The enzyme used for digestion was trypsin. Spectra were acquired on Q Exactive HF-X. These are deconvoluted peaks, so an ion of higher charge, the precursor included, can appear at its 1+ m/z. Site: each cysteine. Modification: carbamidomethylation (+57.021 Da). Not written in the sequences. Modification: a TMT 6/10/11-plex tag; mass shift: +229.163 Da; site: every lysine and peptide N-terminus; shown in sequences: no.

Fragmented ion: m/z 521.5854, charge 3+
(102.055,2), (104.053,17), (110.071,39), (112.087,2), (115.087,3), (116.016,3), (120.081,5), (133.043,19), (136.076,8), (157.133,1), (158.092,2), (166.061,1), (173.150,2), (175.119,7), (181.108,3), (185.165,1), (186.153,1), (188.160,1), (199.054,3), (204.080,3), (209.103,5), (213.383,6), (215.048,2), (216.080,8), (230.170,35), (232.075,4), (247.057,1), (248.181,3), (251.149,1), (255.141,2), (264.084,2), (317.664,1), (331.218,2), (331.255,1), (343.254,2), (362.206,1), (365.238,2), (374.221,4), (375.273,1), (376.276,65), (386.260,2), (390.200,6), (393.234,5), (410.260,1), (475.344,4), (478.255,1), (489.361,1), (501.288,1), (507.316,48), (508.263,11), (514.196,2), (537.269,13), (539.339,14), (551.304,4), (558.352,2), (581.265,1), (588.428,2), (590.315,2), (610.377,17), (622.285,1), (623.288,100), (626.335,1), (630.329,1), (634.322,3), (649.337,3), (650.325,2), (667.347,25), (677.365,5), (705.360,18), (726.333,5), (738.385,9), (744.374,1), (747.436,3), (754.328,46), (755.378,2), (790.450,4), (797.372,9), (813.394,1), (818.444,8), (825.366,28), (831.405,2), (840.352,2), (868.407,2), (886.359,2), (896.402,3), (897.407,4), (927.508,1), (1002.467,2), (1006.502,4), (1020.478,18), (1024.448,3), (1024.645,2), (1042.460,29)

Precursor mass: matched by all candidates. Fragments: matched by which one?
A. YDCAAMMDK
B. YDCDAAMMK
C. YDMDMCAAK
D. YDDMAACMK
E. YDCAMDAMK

Final answer: D, YDDMAACMK.

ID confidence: near certain
Peak identities: 623.288: b3; 376.276: y1; 507.316: y2; 754.328: b4; 230.170: cleaved tag; 825.366: b5; 667.347: y3; 133.043: imm(C(cam)); 104.053: imm(M); 508.263: b2; 738.385: y4; 797.372: a5; 136.076: imm(Y); 393.234: b1; 726.333: a4; 232.075: int(AC); 896.402: b6; 649.337: y3-H2O; 204.080: int(AC-CO); 868.407: a6; 365.238: a1; 650.325: y3-NH3